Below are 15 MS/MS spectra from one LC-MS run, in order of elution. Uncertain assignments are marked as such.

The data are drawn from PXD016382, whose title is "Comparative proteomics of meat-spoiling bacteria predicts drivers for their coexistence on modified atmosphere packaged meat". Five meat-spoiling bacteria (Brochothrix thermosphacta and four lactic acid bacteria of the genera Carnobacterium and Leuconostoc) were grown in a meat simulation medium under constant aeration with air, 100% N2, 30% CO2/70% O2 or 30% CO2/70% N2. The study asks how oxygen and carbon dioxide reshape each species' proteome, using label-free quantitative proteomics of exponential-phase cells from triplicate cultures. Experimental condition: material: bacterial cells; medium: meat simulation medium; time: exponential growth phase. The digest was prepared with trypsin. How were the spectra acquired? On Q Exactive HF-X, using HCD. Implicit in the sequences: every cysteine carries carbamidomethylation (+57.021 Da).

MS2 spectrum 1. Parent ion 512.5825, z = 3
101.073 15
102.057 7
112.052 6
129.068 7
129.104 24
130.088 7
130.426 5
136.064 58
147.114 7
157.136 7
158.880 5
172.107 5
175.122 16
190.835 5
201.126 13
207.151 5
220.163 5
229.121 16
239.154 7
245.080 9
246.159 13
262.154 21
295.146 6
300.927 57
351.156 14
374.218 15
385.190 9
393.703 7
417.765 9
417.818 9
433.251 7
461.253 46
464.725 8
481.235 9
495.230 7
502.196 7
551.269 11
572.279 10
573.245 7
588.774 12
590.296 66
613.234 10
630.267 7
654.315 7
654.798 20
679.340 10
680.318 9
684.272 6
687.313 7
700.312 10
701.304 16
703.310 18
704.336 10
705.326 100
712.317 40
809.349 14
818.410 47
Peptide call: QKM[+15.9949]DAQLDESQAR
Assignment confidence: firm
Elemental formula: C60H102N20O25S
Cleavages seen: 8 of 12
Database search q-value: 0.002
Marked peaks:
y6 705.326
y5 590.296
y7 818.410
y4 461.253
b6-NH3 701.304
y1 175.122
internal-LD 229.121
a1 101.073
y3 374.218
b6-NH3++ 351.156
y2 246.159
internal-LD-CO 201.126
y12++ 704.336
y5-H2O 572.279
b6-H2O 700.312
internal-DE 245.080
b8-H2O++ 464.725
b4-NH3 502.196
y6-H2O 687.313
b2-H2O 239.154
imm(E) 102.057
b5-NH3 573.245

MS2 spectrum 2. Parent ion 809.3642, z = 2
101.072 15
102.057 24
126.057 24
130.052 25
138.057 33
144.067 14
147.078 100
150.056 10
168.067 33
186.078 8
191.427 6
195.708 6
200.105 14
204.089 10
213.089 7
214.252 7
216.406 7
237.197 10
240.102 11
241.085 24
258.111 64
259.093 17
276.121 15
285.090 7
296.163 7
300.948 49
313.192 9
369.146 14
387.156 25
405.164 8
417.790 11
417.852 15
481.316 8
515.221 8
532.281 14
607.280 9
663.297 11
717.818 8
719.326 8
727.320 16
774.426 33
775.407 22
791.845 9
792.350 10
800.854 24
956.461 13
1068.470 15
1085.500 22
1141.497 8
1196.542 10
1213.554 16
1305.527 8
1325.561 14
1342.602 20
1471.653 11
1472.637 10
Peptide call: QAIERDNEEQEEQ
Assignment confidence: firm
Elemental formula: C63H100N20O30
Cleavages seen: 7 of 12
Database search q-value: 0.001
Marked peaks:
y1 147.078
y2-H2O 258.111
y3-H2O 387.156
y1-NH3 130.052
imm(E) 102.057
precursor-NH3++ 800.854
b9 1085.500
b11 1342.602
y2-NH3 259.093
b12-H2O++ 727.320
b10 1213.554
a1 101.072
b9-NH3 1068.470
y2 276.121
b2 200.105
b11-NH3 1325.561
b8 956.461
b11-NH3++ 663.297
b12 1471.653
y12-NH3 1472.637
b10-NH3 1196.542
b3 313.192
b10++ 607.280
y10 1305.527
y4-H2O 515.221
y3 405.164
b3-NH3 296.163

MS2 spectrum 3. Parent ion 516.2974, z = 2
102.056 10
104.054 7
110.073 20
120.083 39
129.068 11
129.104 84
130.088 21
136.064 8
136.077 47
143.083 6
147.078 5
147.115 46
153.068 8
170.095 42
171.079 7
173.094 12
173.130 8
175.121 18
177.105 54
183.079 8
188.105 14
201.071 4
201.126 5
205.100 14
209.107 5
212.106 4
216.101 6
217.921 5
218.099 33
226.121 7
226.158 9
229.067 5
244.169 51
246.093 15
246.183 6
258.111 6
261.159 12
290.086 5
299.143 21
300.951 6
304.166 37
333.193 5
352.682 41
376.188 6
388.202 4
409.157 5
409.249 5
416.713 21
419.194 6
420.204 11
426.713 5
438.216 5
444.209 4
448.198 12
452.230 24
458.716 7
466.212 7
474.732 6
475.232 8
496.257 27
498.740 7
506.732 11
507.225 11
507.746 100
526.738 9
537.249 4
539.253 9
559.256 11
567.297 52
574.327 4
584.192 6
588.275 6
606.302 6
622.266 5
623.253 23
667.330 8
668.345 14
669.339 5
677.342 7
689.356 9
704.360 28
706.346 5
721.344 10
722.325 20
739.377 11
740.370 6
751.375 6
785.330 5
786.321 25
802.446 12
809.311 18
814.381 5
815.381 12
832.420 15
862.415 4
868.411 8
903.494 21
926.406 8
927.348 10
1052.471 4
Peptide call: KTIDEANIK
Assignment confidence: good
Elemental formula: C44H78N12O16
Cleavages seen: 5 of 8
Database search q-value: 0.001
Marked peaks:
y1-H2O 129.104
y1 147.115
y8 903.494
y1-NH3 130.088
y7 802.446
imm(E) 102.056
y6 689.356
y5 574.327

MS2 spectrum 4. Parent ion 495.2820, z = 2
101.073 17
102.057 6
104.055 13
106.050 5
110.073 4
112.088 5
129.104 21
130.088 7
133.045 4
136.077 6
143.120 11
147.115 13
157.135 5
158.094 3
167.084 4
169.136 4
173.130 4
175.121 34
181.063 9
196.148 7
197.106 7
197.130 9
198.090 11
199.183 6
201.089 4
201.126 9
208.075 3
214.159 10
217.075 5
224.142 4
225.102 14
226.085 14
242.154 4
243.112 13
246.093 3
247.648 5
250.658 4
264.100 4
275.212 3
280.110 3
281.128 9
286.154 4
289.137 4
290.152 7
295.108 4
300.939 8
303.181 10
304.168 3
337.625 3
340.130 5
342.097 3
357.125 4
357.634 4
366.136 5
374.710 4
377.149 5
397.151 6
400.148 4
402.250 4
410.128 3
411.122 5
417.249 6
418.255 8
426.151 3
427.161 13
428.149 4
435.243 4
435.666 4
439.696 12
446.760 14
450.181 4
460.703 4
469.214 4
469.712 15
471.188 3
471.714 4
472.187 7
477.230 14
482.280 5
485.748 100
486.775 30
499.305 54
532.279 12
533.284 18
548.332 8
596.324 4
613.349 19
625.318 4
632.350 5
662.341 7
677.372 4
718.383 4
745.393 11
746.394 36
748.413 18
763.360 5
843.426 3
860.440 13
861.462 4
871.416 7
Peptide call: QLAELCKK
Assignment confidence: good
Elemental formula: C42H76N12O13S
Cleavages seen: 6 of 7
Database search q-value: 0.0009
Marked peaks:
precursor-NH3++ 486.775
y1-H2O 129.104
y6 748.413
a1 101.073
y1 147.115
a2 214.159
y4 548.332
y1-NH3 130.088
imm(E) 102.057
y5 677.372
y6++ 374.710
b2-H2O 224.142
b2 242.154
imm(C(cam)) 133.045
y3 435.243
y2 275.212

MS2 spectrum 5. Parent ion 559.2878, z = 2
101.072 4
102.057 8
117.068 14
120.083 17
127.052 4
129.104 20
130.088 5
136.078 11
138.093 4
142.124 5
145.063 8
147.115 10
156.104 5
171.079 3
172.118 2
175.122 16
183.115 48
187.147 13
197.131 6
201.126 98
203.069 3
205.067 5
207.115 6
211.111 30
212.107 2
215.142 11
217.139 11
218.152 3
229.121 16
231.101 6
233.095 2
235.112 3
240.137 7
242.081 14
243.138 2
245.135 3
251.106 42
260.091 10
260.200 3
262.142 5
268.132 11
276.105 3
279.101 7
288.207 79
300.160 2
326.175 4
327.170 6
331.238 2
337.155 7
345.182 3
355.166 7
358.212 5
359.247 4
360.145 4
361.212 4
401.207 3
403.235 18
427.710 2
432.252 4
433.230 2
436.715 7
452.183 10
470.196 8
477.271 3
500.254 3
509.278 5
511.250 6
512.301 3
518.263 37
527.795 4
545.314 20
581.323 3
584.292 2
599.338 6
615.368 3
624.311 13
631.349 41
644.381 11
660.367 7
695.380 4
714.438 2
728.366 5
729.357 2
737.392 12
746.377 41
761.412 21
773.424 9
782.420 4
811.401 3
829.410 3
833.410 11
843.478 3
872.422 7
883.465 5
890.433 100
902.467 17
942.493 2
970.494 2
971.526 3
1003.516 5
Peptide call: FSTSAFATSAK
Assignment confidence: good
Elemental formula: C50H76N12O17
Cleavages seen: 7 of 10
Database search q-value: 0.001
Marked peaks:
y2-NH3 201.126
y1-H2O 129.104
imm(F) 120.083
y1 147.115
a2 207.115
y9 883.465
y1-NH3 130.088
y8 782.420
y7 695.380
y2 218.152
y5 477.271
b2 235.112
y10 970.494
y9-H2O++ 433.230
Probable second peptide in the scan: LTEEVGELAR (2+), giving y1 175.122, b2 215.142, y3 359.247, y5 545.314, y6 644.381, y7 773.424, y8 902.467, b9 942.493, y9 1003.516

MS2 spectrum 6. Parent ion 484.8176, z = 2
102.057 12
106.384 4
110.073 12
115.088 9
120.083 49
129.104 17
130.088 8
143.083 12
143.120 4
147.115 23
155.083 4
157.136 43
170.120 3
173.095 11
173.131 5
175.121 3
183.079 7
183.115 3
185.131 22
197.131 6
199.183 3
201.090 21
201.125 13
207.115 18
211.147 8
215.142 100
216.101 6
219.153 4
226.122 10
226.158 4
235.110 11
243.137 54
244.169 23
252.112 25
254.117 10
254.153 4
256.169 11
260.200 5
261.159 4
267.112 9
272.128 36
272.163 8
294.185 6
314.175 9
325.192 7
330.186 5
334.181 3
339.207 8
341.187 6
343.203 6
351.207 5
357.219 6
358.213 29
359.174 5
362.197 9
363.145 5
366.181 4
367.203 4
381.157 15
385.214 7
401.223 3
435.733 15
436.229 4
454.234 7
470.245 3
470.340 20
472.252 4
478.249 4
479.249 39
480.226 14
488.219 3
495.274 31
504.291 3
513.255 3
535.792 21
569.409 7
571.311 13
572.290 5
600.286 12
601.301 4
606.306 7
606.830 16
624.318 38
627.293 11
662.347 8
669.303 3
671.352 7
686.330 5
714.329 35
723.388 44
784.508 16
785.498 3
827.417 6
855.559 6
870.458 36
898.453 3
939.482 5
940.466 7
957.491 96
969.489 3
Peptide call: LASQVPLIK
Assignment confidence: good
Elemental formula: C45H81N11O12
Cleavages seen: 6 of 8
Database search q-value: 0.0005
Marked peaks:
a2 157.136
a3 244.169
y1 147.115
b2 185.131
y4 470.340
y1-H2O 129.104
y7 784.508
y1-NH3 130.088
b3 272.163
y5 569.409
y2 260.200
b3-H2O 254.153
Probable second peptide in the scan: IEAAISFVEHNPK (3+), giving b2 243.137, b3 314.175, y3 358.213, b4 385.214, y4 495.274, y5 624.318, y6 723.388, y7 870.458, y8 957.491

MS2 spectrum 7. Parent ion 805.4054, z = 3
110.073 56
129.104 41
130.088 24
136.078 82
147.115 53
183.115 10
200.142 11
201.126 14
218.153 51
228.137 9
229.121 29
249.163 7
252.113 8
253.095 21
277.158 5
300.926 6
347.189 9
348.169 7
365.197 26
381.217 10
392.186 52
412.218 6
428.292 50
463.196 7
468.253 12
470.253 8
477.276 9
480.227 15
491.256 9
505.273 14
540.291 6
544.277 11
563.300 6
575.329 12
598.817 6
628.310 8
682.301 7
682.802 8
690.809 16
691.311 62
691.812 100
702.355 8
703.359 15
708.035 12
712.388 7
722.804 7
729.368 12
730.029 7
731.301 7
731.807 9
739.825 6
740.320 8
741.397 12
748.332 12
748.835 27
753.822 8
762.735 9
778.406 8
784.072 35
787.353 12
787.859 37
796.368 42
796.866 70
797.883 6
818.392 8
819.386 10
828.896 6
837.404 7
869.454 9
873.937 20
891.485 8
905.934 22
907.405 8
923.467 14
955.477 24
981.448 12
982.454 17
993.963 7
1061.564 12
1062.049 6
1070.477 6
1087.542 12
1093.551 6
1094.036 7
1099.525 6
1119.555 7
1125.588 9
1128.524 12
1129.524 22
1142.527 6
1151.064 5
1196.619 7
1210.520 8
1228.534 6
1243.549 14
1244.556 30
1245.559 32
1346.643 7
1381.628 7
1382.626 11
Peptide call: IDYIVHQM[+15.9949]AMAGLDQHM[+15.9949]PLAK
Assignment confidence: good
Elemental formula: C105H168N28O31S3
Cleavages seen: 17 of 20
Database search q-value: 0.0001
Marked peaks:
imm(Y) 136.078
imm(H) 110.073
y1 147.115
b3 392.186
y2 218.153
y4 428.292
y1-H2O 129.104
precursor-CH4SO+++ 784.072
b2 229.121
y1-NH3 130.088
y8 955.477
y16++ 905.934
y16-CH4SO++ 873.937
a2 201.126
b4 505.273
b6 741.397
y5 575.329
y19+++ 729.368
b9 1087.542
b9++ 544.277
y2-H2O 200.142
a4 477.276
y10 1125.588
internal-DYIV 491.256
b7 869.454
y8-CH4SO 891.485
y11 1196.619
y6 712.388
b12 1346.643
y15++ 837.404
b17++ 993.963
y7-NH3++ 412.218
y10++ 563.300
y15-NH3++ 828.896
y19++ 1093.551
y11++ 598.817
y20++ 1151.064
Probable second peptide in the scan: LNHDFYDYASYAK (2+), giving b2 228.137, b3 365.197, y3 381.217, y4 468.253, b4 480.227, y6 702.355

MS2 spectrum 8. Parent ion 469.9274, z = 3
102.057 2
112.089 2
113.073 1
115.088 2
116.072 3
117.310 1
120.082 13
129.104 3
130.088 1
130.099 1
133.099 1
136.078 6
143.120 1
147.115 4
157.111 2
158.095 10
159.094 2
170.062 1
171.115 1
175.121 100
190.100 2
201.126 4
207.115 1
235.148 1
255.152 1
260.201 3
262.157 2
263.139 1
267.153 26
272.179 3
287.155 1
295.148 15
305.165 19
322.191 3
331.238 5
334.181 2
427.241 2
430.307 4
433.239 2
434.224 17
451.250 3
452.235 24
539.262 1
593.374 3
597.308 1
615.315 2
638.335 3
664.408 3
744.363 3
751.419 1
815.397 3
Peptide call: DLRETEAYVALK
Assignment confidence: good
Elemental formula: C62H102N16O21
Cleavages seen: 7 of 11
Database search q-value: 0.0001
Marked peaks:
imm(Y) 136.078
y3 331.238
y4 430.307
y1 147.115
a2 201.126
y5 593.374
b6 744.363
y2 260.201
y6 664.408
b7 815.397
y1-H2O 129.104
imm(R-NH3) 112.089
imm(E) 102.057
b5 615.315
y1-NH3 130.088
b9++ 539.262
b5-H2O 597.308

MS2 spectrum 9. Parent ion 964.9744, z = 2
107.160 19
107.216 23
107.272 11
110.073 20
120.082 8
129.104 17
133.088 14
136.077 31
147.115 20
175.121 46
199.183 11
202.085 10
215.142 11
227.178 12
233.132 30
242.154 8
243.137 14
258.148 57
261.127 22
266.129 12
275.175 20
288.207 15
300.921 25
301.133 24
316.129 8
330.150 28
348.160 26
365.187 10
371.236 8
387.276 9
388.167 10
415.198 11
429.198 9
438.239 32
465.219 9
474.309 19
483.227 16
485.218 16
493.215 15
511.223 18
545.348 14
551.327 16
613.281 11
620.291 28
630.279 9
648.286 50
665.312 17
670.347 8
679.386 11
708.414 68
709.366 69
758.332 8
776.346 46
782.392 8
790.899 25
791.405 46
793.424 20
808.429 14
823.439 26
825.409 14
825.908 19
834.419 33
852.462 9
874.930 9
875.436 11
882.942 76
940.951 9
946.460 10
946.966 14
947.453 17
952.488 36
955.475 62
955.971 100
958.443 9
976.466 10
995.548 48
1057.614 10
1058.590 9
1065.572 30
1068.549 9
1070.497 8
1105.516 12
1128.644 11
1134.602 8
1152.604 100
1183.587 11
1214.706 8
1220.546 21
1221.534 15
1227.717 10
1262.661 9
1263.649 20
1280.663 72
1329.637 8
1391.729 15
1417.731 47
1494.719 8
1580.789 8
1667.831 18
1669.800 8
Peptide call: SGLLNDNM[+15.9949]M[+15.9949]LEQLYQK
Assignment confidence: firm
Elemental formula: C81H133N21O29S2
Cleavages seen: 10 of 15
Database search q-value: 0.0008
Marked peaks:
precursor-H2O++ 955.971
b3 258.148
y6-NH3 791.405
y3 438.239
imm(Y) 136.077
y2 275.175
y1 147.115
y1-H2O 129.104
y4 551.327
y6 808.429
y5 679.386
y8 1068.549
y10 1329.637
b4 371.236
Probable second peptide in the scan: YPSYHQSLEDYASVLR (2+), giving y1 175.121, b2 261.127, y2 288.207, b3 348.160, y3 387.276, y4 474.309, b4 511.223, y5 545.348, b5 648.286, y6 708.414, b6 776.346, y7 823.439, y8 952.488, b8 976.466, y9 1065.572, y10 1152.604, y11 1280.663, y12 1417.731, y13 1580.789, y14 1667.831

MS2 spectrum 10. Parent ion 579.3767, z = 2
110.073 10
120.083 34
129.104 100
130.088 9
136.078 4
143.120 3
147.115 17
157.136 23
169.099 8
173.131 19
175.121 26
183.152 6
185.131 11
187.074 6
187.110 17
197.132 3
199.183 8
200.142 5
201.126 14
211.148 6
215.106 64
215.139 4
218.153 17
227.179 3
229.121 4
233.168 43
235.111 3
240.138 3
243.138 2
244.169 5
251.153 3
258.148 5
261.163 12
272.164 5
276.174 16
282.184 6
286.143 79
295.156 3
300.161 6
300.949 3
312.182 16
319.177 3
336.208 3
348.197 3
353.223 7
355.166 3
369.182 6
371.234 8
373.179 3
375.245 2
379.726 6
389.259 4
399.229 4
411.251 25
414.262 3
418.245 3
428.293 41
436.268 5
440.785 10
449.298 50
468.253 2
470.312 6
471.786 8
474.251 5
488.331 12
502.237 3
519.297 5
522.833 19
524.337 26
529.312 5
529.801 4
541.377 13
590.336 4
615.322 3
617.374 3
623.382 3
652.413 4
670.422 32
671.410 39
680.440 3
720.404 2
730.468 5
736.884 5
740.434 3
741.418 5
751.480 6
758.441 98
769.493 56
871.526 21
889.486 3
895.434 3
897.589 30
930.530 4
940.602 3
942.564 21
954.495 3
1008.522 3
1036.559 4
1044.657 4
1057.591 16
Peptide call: LFKVELPLAK
Assignment confidence: fair
Not ruled out: LFKVELPIAK, speculative
These differ only by I and L, which have the same mass.
Marked peaks, assuming the first:
y1-H2O 129.104
y7 769.493
y8++ 449.298
a2 233.168
y4 428.293
imm(F) 120.083
y6 670.422
y8 897.589
y9++ 522.833
y1 147.115
y2 218.153
y2-NH3 201.126
y5 541.377
b2 261.163
b4 488.331
y8-NH3++ 440.785
y1-NH3 130.088
y7-H2O 751.480
internal-PLA 282.184
y2-H2O 200.142
b3 389.259
y6-H2O 652.413
y9 1044.657
b5 617.374
b7++ 414.262
b8 940.602
internal-FKV 375.245
Probable second peptide in the scan: VDALSFIVHR (2+), giving y1 175.121, b2 215.106, b3 286.143, y2 312.182, b4 399.229, y3 411.251, y4 524.337, y5 671.410, y6 758.441, y7 871.526, y8 942.564, y9 1057.591

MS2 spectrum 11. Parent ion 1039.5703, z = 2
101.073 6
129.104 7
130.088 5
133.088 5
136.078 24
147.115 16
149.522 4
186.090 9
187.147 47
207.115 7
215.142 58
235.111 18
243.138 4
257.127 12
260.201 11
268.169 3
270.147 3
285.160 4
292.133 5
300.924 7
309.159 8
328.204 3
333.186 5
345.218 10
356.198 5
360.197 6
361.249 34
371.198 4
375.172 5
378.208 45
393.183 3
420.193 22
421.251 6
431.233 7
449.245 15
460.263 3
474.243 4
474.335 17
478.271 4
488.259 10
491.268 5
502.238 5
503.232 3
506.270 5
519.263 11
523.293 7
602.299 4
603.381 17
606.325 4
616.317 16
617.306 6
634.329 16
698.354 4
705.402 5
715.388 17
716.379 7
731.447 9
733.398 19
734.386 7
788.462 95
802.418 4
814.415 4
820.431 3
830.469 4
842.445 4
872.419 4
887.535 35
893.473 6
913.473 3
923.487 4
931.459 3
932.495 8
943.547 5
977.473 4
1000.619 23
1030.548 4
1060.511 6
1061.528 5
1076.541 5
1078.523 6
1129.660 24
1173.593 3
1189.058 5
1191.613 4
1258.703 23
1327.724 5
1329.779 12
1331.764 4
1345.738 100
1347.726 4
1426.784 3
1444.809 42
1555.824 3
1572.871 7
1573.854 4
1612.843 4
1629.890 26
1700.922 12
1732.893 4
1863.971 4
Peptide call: TIYAGQVSEELVGQEITLK
Assignment confidence: firm
Elemental formula: C92H152N22O32
Cleavages seen: 17 of 18
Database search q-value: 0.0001
Marked peaks:
y12 1345.738
y7 788.462
b2 215.142
a2 187.147
b3 378.208
y13 1444.809
y8 887.535
y3 361.249
y15 1629.890
imm(Y) 136.078
y10 1129.660
y11 1258.703
y9 1000.619
internal-YAGQ 420.193
b7 733.398
internal-YA 235.111
y5 603.381
y4 474.335
b7-H2O 715.388
y1 147.115
b6-H2O 616.317
b6 634.329
b4 449.245
y16 1700.922
internal-AGQ 257.127
y2 260.201
b5-H2O 488.259
internal-GQ 186.090
y6 731.447
y17++ 932.495
y1-H2O 129.104
y14 1572.871
b4-H2O 431.233
internal-YA-CO 207.115
b6-NH3 617.306
b10 1078.523
b10-H2O 1060.511
b3-H2O 360.197
imm(Q) 101.073
a4 421.251
internal-AGQV 356.198
internal-YAG 292.133
b5 506.270
y12-H2O 1327.724
y1-NH3 130.088
a7 705.402
internal-EL 243.138
a5 478.271
internal-QEI 371.198
y17-H2O++ 923.487
internal-GQV 285.160
b11 1191.613
b8-H2O 802.418
b11-H2O 1173.593
b8 820.431
y13-H2O 1426.784
b9-H2O 931.459

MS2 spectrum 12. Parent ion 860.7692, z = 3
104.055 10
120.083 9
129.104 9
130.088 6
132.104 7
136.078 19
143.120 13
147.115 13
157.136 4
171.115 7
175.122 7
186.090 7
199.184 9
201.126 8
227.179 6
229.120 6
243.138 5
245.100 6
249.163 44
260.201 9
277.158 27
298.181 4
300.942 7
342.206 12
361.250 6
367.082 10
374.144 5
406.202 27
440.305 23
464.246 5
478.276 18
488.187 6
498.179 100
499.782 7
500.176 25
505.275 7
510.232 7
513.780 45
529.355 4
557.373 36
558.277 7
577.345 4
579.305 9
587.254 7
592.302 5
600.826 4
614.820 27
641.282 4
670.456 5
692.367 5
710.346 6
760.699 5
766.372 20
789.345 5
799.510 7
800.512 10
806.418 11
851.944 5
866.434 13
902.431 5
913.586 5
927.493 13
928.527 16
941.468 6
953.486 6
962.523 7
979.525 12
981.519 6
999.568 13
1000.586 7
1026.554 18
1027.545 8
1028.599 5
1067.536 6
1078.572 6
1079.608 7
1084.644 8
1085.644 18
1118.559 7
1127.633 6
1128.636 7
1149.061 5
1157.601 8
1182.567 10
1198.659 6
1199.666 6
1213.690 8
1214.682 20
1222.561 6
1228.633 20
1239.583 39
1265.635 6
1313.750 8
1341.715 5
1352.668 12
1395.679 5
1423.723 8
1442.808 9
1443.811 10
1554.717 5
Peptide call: RLGIPM[+15.9949]ENVMAIGDNFNDVSMLK
Assignment confidence: firm
Elemental formula: C110H182N30O35S3
Cleavages seen: 15 of 22
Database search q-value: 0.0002
Marked peaks:
b9++ 513.780
y11 1239.583
b11++ 614.820
b4 440.305
b11 1228.633
b9 1026.554
y4 478.276
y1 147.115
y12 1352.668
y7 806.418
y10 1182.567
imm(M) 104.055
imm(F) 120.083
b10++ 579.305
y2 260.201
y1-H2O 129.104
b10 1157.601
internal-PM[+15.9949]ENV 587.254
y1-NH3 130.088
internal-PM[+15.9949]EN 488.187
y9 1067.536
y8 953.486
y11-NH3 1222.561
b12 1341.715
b8++ 464.246
internal-PM[+15.9949]E 374.144
y6 692.367
y5 577.345

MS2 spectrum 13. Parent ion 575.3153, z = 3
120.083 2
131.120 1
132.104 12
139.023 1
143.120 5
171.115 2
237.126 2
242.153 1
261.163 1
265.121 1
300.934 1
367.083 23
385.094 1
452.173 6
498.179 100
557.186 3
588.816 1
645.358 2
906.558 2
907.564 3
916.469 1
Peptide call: GLTYLFIAHDLSM[+15.9949]VK
Assignment confidence: good
Elemental formula: C80H126N18O22S
Cleavages seen: 4 of 14
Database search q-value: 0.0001
Marked peaks:
a2 143.120
y11++ 645.358
b2 171.115
imm(F) 120.083
y10++ 588.816
y8 916.469

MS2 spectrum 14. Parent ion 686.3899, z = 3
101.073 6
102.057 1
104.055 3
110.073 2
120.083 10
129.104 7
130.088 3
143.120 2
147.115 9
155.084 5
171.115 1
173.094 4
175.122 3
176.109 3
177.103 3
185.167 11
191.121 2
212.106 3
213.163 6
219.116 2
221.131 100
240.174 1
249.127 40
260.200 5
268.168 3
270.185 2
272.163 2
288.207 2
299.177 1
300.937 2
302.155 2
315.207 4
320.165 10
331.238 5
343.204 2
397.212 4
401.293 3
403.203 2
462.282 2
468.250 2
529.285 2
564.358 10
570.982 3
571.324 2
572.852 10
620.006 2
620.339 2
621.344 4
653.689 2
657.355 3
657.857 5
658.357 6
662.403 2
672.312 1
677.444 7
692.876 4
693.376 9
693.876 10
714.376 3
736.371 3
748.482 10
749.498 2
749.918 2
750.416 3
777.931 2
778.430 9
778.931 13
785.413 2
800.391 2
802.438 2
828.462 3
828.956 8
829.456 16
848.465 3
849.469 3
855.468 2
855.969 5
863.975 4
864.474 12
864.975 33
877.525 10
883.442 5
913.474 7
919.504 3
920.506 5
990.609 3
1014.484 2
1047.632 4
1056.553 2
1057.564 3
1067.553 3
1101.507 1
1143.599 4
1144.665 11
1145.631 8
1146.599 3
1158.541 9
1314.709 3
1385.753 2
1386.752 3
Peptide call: IKEDLDAQPGLEALYLLR
Assignment confidence: good
Elemental formula: C93H153N23O29
Cleavages seen: 12 of 17
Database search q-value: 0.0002
Marked peaks:
y4 564.358
y10++ 572.852
y6 748.482
y7 877.525
b8 913.474
y5 677.444
imm(Q) 101.073
y9 1047.632
b6 714.376
y3 401.293
y1 175.122
b10 1067.553
y8 990.609
b7 785.413
b4-H2O 468.250
y2 288.207
imm(E) 102.057
Probable second peptide in the scan: VLGSMFDGIEFR (2+), giving b2 213.163, b3 270.185, y5 621.344, y6 736.371, y7 883.442, y8 1014.484, y10 1158.541

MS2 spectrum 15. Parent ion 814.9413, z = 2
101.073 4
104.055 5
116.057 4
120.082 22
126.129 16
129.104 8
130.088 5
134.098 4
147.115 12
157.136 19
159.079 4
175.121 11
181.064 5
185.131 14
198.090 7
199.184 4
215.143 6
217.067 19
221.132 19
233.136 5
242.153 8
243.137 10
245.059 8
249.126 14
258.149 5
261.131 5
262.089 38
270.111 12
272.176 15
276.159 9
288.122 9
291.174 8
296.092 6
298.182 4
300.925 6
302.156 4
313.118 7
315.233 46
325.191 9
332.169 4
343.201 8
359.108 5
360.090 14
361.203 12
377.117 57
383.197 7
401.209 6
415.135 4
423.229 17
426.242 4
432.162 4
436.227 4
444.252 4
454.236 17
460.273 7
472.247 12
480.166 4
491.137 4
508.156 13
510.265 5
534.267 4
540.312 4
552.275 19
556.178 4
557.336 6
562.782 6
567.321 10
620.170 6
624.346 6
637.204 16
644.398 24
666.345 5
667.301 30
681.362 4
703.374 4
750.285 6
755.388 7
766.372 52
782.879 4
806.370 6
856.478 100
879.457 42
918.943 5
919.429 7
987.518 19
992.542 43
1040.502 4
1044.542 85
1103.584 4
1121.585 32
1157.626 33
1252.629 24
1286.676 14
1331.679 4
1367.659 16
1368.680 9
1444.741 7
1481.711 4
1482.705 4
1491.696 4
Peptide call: ALGTELGMPDALVWR
Assignment confidence: firm
Elemental formula: C73H117N19O21S
Cleavages seen: 11 of 14
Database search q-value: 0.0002
Marked peaks:
y7 856.478
y9 1044.542
y10 1157.626
y5 644.398
a2 157.136
y8 987.518
b5-H2O 454.236
b2 185.131
y11 1286.676
internal-GTE-H2O 270.111
b5 472.247
y2 361.203
y1 175.121
b6-H2O 567.321
internal-GTE 288.122
b4-H2O 325.191
b4 343.201
b3 242.153
y13 1444.741
y3 460.273
b8-H2O 755.388
b7-H2O 624.346
internal-LGTE 401.209
imm(M) 104.055
internal-LGM 302.156
a5 444.252
Probable second peptide in the scan: M[+15.9949]NDMELIVDEFEK (2+), giving y1 147.115, b2 262.089, y2 276.159, b3 377.117, y3 423.229, b4 508.156, y4 552.275, b5 637.204, y5 667.301, b6 750.285, y6 766.372, y7 879.457, y8 992.542, y9 1121.585, y10 1252.629, y11 1367.659, y12 1481.711